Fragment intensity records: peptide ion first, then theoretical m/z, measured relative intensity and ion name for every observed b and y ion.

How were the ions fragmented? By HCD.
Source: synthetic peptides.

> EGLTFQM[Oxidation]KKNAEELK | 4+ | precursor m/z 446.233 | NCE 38
m/z 147.1128 | relInt 100 | assignment y1
m/z 187.0713 | relInt 8 | assignment b2
m/z 260.1969 | relInt 75 | assignment y2
m/z 389.2395 | relInt 15 | assignment y3
m/z 401.2031 | relInt 3 | assignment b4
m/z 412.2202 | relInt 1 | assignment y10(3+)
m/z 416.2322 | relInt 5 | assignment y7(2+)
m/z 461.2430 | relInt 13 | assignment y11(3+)
m/z 480.2797 | relInt 8 | assignment y8(2+)
m/z 494.9255 | relInt 2 | assignment y12(3+)
m/z 518.2820 | relInt 15 | assignment y4
m/z 553.7974 | relInt 16 | assignment y9(2+)
m/z 589.3192 | relInt 18 | assignment y5
m/z 617.8267 | relInt 6 | assignment y10(2+)
m/z 691.3608 | relInt 9 | assignment y11(2+)
m/z 703.3621 | relInt 22 | assignment y6
m/z 831.4570 | relInt 15 | assignment y7
m/z 959.5520 | relInt 8 | assignment y8
m/z 1106.5874 | relInt 2 | assignment y9

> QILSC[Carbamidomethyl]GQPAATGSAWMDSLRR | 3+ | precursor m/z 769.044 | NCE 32
m/z 175.1190 | relInt 14 | assignment y1
m/z 242.1499 | relInt 17 | assignment b2
m/z 266.1717 | relInt 3 | assignment y4(2+)
m/z 355.2340 | relInt 5 | assignment b3
m/z 442.2660 | relInt 3 | assignment b4
m/z 531.3362 | relInt 13 | assignment y4
m/z 640.3142 | relInt 2 | assignment y11(2+)
m/z 675.8328 | relInt 6 | assignment y12(2+)
m/z 711.3513 | relInt 2 | assignment y13(2+)
m/z 759.8777 | relInt 100 | assignment y14(2+)
m/z 852.4177 | relInt 43 | assignment y16(2+)
m/z 932.4330 | relInt 37 | assignment y17(2+)
m/z 975.9491 | relInt 78 | assignment y18(2+)
m/z 1032.4911 | relInt 86 | assignment y19(2+)
m/z 1089.0332 | relInt 4 | assignment y20(2+)

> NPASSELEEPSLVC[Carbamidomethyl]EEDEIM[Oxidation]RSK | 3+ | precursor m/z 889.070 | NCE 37
m/z 147.1128 | relInt 6 | assignment y1
m/z 212.1030 | relInt 100 | assignment b2
m/z 234.1448 | relInt 7 | assignment y2
m/z 283.1401 | relInt 37 | assignment b3
m/z 370.1721 | relInt 17 | assignment b4
m/z 390.2459 | relInt 15 | assignment y3
m/z 457.2041 | relInt 4 | assignment b5
m/z 537.2814 | relInt 13 | assignment y4
m/z 586.2467 | relInt 10 | assignment b6
m/z 650.3654 | relInt 10 | assignment y5
m/z 656.7791 | relInt 11 | assignment y10(2+)
m/z 699.3308 | relInt 8 | assignment b7
m/z 706.3132 | relInt 7 | assignment y11(2+)
m/z 762.8553 | relInt 4 | assignment y12(2+)
m/z 779.4080 | relInt 24 | assignment y6
m/z 828.3734 | relInt 9 | assignment b8
m/z 854.8976 | relInt 33 | assignment y14(2+)
m/z 894.4349 | relInt 13 | assignment y7
m/z 919.4189 | relInt 4 | assignment y15(2+)
m/z 957.4160 | relInt 13 | assignment b9
m/z 983.9402 | relInt 4 | assignment y16(2+)
m/z 1023.4775 | relInt 19 | assignment y8
m/z 1040.4823 | relInt 3 | assignment y17(2+)
m/z 1152.5201 | relInt 13 | assignment y9
m/z 1312.5508 | relInt 34 | assignment y10
m/z 1411.6191 | relInt 16 | assignment y11
m/z 1524.7032 | relInt 4 | assignment y12
m/z 1611.7352 | relInt 3 | assignment y13
m/z 1708.7881 | relInt 9 | assignment y14

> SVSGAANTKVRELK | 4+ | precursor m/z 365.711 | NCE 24
m/z 147.1128 | relInt 12 | assignment y1
m/z 187.1077 | relInt 29 | assignment b2
m/z 260.1969 | relInt 12 | assignment y2
m/z 353.5487 | relInt 2 | assignment y9(3+)
m/z 377.2278 | relInt 16 | assignment y10(3+)
m/z 386.7556 | relInt 3 | assignment y6(2+)
m/z 396.2349 | relInt 19 | assignment y11(3+)
m/z 425.2456 | relInt 45 | assignment y12(3+)
m/z 437.2794 | relInt 7 | assignment y7(2+)
m/z 494.3009 | relInt 28 | assignment y8(2+)
m/z 529.8195 | relInt 69 | assignment y9(2+)
m/z 545.3406 | relInt 3 | assignment y4
m/z 565.3380 | relInt 77 | assignment y10(2+)
m/z 593.8488 | relInt 100 | assignment y11(2+)
m/z 637.3647 | relInt 8 | assignment y12(2+)
m/z 644.4090 | relInt 11 | assignment y5
m/z 772.5040 | relInt 5 | assignment y6
m/z 873.5516 | relInt 5 | assignment y7
m/z 987.5945 | relInt 2 | assignment y8